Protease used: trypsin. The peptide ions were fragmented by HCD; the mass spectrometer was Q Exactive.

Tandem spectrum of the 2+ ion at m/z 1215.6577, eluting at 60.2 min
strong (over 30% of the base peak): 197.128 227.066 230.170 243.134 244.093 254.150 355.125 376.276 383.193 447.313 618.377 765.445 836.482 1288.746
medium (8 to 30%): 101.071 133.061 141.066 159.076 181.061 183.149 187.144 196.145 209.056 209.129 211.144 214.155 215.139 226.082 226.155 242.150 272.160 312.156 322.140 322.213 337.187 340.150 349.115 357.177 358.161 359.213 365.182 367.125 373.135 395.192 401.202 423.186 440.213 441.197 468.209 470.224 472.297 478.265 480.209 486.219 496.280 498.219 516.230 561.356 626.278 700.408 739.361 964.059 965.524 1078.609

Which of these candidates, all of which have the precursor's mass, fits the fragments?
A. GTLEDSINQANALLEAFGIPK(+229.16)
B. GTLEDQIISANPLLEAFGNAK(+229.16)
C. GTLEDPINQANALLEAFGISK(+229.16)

Chosen: B (GTLEDQIISANPLLEAFGNAK(+229.16)).

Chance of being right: 0.99
Identified fragments: 101.07 -> Imm-Q; 141.07 -> b2-H2O; 159.08 -> b2; 183.15 -> internal PL-CO; 187.14 -> internal TL-CO; 197.13 -> internal TL-H2O; 211.14 -> internal PL; 214.16 -> internal QI-CO; 215.14 -> internal TL; 230.17 -> tag ion; 242.15 -> internal QI; 243.13 -> internal LE; 244.09 -> internal DQ; 254.15 -> b3-H2O; 272.16 -> b3; 340.15 -> internal LED-H2O; 355.13 -> internal EDQ-H2O; 357.18 -> internal DQI; 358.16 -> internal LED; 373.14 -> internal EDQ; 376.28 -> y1; 383.19 -> b4-H2O; 401.20 -> b4; 447.31 -> y2; 486.22 -> internal LEDQ; 498.22 -> b5-H2O; 516.23 -> b5; 561.36 -> y3; 618.38 -> y4; 626.28 -> b6-H2O; 739.36 -> b7-H2O; 765.45 -> y5; 836.48 -> y6; 965.52 -> y7; 1078.61 -> y8; 1288.75 -> y10